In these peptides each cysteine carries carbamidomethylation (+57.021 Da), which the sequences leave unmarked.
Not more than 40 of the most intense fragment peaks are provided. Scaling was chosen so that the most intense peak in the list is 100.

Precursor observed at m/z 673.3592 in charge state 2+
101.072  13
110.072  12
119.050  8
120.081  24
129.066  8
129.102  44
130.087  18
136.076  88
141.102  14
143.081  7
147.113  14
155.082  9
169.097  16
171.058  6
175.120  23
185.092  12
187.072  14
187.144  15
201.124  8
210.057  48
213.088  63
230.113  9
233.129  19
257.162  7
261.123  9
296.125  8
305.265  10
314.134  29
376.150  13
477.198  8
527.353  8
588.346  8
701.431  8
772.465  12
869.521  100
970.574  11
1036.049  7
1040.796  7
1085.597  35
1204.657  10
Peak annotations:
imm(Q): 101.072
imm(Y): 136.076
int. PA-CO: 141.102
int. PA: 169.097
y1: 175.120
int. PD-CO: 185.092
int. PD: 213.088
a2: 233.129
b2: 261.123
int. PDT-H2O: 296.125
int. PDT: 314.134
b3: 376.150
b4: 477.198
y5: 588.346
y6: 701.431
y7: 772.465
y8: 869.521
y9: 970.574
y10: 1085.597
Likeliest peptide: YPDTPALQALTR
Est. probability: 0.99
Modified residues: none
Formula: C60H96N16O19
Calculated mass: 1344.7038 Da
Precursor error: +0.1 ppm
Share of listed intensity explained: 63%
Bond coverage: 7 of 11
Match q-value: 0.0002
Species: Cupriavidus necator

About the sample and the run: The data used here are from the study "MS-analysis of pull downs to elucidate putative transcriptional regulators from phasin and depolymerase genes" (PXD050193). Organism of origin: Cupriavidus necator H16. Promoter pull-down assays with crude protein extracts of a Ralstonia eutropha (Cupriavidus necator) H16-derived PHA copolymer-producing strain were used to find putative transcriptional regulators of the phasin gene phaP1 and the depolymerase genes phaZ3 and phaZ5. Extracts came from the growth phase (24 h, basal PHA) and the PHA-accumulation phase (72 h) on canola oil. Recorded for this sample: strain: Re2058/pCB113 (derived from H16); material: promoter pull-down eluate from crude protein extract; medium: mineral salts medium with canola oil and urea; treatment: promoter DNA pull-down. Peptides were produced with trypsin as the protease. The mass spectrometer used for acquisition was Q Exactive HF. Fragment peaks have been charge-reduced to 1+ wherever their charge could be determined.